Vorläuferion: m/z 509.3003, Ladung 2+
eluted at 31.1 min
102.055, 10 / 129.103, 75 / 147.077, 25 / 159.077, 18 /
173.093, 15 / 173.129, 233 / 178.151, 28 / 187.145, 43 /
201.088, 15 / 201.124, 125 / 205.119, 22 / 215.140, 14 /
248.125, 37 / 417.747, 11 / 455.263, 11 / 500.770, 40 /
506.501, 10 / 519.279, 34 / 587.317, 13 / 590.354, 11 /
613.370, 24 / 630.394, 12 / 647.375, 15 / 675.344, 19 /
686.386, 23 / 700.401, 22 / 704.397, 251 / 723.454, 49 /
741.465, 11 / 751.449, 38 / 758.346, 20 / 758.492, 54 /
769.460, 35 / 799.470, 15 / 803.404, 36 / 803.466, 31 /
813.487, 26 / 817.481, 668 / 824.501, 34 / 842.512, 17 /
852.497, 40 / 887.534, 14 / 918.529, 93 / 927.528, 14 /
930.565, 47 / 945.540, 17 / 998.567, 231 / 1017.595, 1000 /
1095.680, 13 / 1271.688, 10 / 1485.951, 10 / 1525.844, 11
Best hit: SIIGKKGESV
Est. probability: 99%
Lower-ranked matches: none close
Modified residues: none
Elemental formula: C44H80N12O15
Precursor mass error: -0.6 ppm
Share of listed intensity explained: 67%
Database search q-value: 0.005
Residues whose order the peaks leave open: K6-E8, S9-V10
Peak identities: 1017.595 precursor, 817.481 y8, 704.397 y7, 173.129 a2, 201.124 b2, 930.565 y9, 519.279 y5, 813.487 b8, 686.386 y7-H2O, 205.119 y2, 799.470 y8-H2O, 647.375 y6, 102.055 immonium E

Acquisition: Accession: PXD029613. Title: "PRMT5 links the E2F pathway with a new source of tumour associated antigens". The sample was prepared from Homo sapiens. Recorded for this sample: strain: HCT116; material: colon cancer cells. Enzyme: none (no digestion step). Note that the instrument was Orbitrap Fusion Lumos.